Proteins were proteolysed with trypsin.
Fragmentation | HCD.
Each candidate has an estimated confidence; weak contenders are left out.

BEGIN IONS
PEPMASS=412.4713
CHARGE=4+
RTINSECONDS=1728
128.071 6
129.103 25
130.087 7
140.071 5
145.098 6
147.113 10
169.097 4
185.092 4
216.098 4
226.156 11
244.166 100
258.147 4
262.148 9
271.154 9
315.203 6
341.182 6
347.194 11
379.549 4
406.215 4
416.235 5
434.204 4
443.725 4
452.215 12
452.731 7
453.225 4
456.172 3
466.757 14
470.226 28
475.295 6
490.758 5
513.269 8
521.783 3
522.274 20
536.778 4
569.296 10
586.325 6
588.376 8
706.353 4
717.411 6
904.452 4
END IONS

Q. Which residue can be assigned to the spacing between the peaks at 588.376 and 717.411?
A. The residue mass of glutamate (E) is 129.043, which matches the gap of 129.035.

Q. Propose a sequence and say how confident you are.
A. ETKEVQTNELKAEK
P(correct): 99%

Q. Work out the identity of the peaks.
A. 129.103: y1-H2O | 130.087: y1-NH3 | 147.113: y1 | 258.147: y2-H2O | 341.182: b3-H2O | 347.194: y3 | 416.235: y7²⁺ | 466.757: y8²⁺ | 470.226: b4-H2O | 475.295: y4 | 521.783: y9-H2O²⁺ | 522.274: y9-NH3²⁺ | 569.296: b5-H2O | 588.376: y5 | 717.411: y6